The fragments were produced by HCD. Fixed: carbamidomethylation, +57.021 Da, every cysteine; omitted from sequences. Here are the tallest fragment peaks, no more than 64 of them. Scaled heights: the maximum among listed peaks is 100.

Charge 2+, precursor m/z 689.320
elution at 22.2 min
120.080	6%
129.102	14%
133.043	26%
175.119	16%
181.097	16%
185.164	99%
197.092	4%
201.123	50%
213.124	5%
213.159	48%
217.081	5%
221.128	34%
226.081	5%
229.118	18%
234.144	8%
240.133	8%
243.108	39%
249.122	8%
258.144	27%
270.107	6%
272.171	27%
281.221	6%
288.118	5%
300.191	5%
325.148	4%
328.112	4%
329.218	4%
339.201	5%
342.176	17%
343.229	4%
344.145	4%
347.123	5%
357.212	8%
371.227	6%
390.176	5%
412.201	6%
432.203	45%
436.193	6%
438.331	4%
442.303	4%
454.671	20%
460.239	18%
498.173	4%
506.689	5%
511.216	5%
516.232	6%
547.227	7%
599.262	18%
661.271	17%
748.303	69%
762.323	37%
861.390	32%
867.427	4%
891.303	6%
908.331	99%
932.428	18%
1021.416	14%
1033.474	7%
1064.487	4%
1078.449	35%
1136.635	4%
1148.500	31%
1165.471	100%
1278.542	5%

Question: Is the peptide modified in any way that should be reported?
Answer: None to report.

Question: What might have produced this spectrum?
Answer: VLSGLCSNDCPR
Posterior probability: 90%
Other possibilities: nothing close

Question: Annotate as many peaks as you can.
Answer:
  175.119 y1
  272.171 y2
  432.203 y3
  547.227 y4
  661.271 y5
  748.303 y6
  908.331 y7
  454.671 y7²⁺
  1021.416 y8
  511.216 y8²⁺
  1165.471 y10
  1278.542 y11
  213.159 b2
  300.191 b3
  357.212 b4
  891.303 y7-NH3
  339.201 b4-H2O
  185.164 a2
  329.218 a4
  201.123 LS internal
  240.133 LSG-H2O internal
  258.144 LSG internal
  371.227 LSGL internal
  133.043 Imm-C(cam)

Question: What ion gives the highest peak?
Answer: m/z 1165.471 is assigned as y10, that is, the last 10 residues (SGLCSNDCPR), charge 1+.

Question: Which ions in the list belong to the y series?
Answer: y1, y2, y3, y4, y5, y6, y7, y8, y10 and y11.

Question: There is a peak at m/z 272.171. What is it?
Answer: What appears at m/z 272.171 is y2, namely the last 2 residues (PR), charge 1+.